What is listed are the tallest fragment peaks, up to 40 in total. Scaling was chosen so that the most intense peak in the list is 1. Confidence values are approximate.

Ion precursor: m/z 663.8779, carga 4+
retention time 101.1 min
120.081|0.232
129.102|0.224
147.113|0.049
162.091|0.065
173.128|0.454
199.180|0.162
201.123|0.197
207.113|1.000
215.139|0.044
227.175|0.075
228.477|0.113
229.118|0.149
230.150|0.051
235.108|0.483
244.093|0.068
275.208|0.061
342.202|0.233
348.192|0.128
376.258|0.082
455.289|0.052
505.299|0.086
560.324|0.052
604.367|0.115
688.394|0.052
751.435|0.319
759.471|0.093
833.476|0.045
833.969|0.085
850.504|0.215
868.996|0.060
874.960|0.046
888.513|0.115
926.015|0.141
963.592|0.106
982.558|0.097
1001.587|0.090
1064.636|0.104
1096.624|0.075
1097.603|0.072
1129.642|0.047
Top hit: SFLLDLLNATGKDSLTLVFVETKK
ID confidence: 0.99
Not ruled out: n/a
Modified residues: none; Elemental formula: C122H202N28O37; Mass error: +1.5 ppm; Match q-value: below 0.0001; Protein: ATP-dependent RNA helicase DDX3X (DDX3X, O00571)
Identified fragments: F immonium (120.081), y(1)-H2O (129.102), y(1) (147.113), internal-SL-CO (173.128), internal-LL-CO (199.180), internal-SL (201.123), a(2) (207.113), internal-LT (215.139), internal-LL (227.175), internal-LD (229.118), internal-TK (230.150), b(2) (235.108), y(2) (275.208), internal-LLD (342.202), b(3) (348.192), y(3) (376.258), internal-LLDL (455.289), y(4) (505.299), y(5) (604.367), y(6) (751.435), y(15)++ (833.476), y(7) (850.504), y(16)++ (868.996), y(17)++ (926.015), y(8) (963.592), y(18)++ (982.558), y(9) (1064.636), y(20)++ (1096.624)

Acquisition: Source species: Homo sapiens. Conditions of this sample: strain: HEK-293T; material: nuclear extract; extract: mNeonGreen-Trap immunoprecipitation. Proteolysis: trypsin. Acquisition: HCD on Orbitrap Exploris 480.